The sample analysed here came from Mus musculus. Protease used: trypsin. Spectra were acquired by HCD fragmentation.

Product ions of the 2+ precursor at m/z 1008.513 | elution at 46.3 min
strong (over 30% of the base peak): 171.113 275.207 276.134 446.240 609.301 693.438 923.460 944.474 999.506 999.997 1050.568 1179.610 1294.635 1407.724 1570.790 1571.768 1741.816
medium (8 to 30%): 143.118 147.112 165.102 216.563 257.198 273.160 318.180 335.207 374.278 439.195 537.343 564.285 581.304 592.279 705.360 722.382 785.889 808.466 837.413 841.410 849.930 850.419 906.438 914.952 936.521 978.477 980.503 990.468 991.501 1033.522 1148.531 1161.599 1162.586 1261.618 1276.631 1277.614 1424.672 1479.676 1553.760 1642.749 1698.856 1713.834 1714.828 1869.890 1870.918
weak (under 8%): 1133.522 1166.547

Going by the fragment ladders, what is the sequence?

The precursor has m/z 1008.513 and charge 2+, which gives a neutral mass of 2015.011 Da.

y ladder (C-terminus first), start = water + proton (19.018):
y1 147.112: +128.094 = K
y2 275.207: +128.095 = K
y3 374.278: +99.071 = V
y4 537.343: +163.065 = Y
y5 693.438: +156.095 = R
y6 808.466: +115.028 = D
y7 936.521: +128.055 = Q
y8 1050.568: +114.047 = N
y9 1179.610: +129.042 = E
y10 1294.635: +115.025 = D
y11 1407.724: +113.089 = L/I
y12 1570.790: +163.066 = Y
y13 1698.856: +128.066 = Q
Gap from the last y ion to MH+: 317.16 = a gap, not read here

b ladder, starting at 1.007 for a proton, read from the N-terminus:
b2 171.113: +170.106 = a mass that would fit A + V, or G + L/I
b3 318.180: +147.067 = F
b4 446.240: +128.060 = Q
b5 609.301: +163.061 = Y
b6 722.382: +113.081 = L/I
b7 837.413: +115.031 = D
b(n) 1479.676: +642.263 = a gap, not read here
b(n) 1642.749: +163.073 = Y
b(n) 1741.816: +99.067 = V
Last b ion to whole peptide (MH+, less water): 256.19 = maybe K + K

These singly charged ions give only part of the sequence: [170.106]FQYLDENQDRYVKK. Each L may be isoleucine.

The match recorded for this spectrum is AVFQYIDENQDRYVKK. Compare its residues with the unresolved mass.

AV accounts for the 170.106 gap (calc. 170.106).
Total: 2015.011 Da calculated, 2015.011 Da from the precursor.

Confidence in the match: very high, 99%
Assigned peaks:
int. FQ 276.134
y(10) 1294.635
y(11) 1407.724
y(9) 1179.610
y(2) 275.207
precursor-NH3++ 999.997
y(14)++ 923.460
y(12) 1570.790
b(5) 609.301
y(5) 693.438
b(14) 1741.816
b(4) 446.240
b(2) 171.113
y(8) 1050.568
precursor-H2O++ 999.506
a(2) 143.118
b(3) 318.180
int. FQY 439.195
y(12)++ 785.889
y(13)-NH3++ 841.410
y(13) 1698.856
y(13)++ 849.930
y(1) 147.112
y(9)-H2O++ 581.304
b(6) 722.382
b(5)-NH3 592.279
y(12)-NH3 1553.760
y(2)-H2O 257.198
b(13) 1642.749
b(7) 837.413
b(15) 1869.890
y(10)-NH3 1277.614
y(14)-NH3++ 914.952
y(6) 808.466
y(4) 537.343
y(10)-H2O 1276.631
y(3) 374.278
y(9)-H2O 1161.599
b(12) 1479.676
y(9)-NH3 1162.586
y(7) 936.521
b(6)-NH3 705.360